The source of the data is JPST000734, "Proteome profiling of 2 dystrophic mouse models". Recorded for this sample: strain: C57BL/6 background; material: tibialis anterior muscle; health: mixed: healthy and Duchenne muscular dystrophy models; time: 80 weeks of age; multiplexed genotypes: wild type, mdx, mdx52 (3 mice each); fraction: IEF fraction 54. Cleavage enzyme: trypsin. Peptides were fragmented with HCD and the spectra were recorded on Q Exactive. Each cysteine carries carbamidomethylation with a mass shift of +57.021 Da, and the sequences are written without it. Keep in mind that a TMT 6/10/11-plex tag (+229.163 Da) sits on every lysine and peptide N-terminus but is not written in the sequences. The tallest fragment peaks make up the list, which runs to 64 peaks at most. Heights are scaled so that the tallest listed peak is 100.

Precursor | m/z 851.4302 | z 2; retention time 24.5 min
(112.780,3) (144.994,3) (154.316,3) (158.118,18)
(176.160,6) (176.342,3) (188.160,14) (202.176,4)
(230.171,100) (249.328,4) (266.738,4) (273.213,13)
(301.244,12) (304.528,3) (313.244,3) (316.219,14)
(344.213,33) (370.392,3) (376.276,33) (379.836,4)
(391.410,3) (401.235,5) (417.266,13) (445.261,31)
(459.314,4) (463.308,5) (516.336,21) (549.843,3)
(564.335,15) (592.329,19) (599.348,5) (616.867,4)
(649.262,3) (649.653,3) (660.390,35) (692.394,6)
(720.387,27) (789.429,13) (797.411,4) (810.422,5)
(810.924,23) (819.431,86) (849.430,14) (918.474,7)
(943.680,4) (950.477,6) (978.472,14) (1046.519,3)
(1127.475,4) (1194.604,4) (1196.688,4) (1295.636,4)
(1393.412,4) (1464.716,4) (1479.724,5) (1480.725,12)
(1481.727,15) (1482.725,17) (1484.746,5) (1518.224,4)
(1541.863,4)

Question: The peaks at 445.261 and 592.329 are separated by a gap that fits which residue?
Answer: Here the gap is 147.068, a match for phenylalanine (F) with its residue mass of 147.068.

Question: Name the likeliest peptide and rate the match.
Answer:
#1 NTFQEEGSGM(+15.99)K | very high

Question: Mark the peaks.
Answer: 230.171 is cleaved tag, 316.219 is a_1, 344.213 is b_1, 376.276 is y_1, 417.266 is a_2, 445.261 is b_2, 459.314 is y_2-CH4SO, 516.336 is y_3-CH4SO, 564.335 is a_3, 592.329 is b_3, 660.390 is y_5-CH4SO, 692.394 is a_4, 720.387 is b_4, 789.429 is y_6-CH4SO, 819.431 is precursor-CH4SO^2+, 849.430 is b_5, 918.474 is y_7-CH4SO, 950.477 is a_6, 978.472 is b_6

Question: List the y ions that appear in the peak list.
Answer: y1.

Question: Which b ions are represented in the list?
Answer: b1, b2, b3, b4, b5 and b6.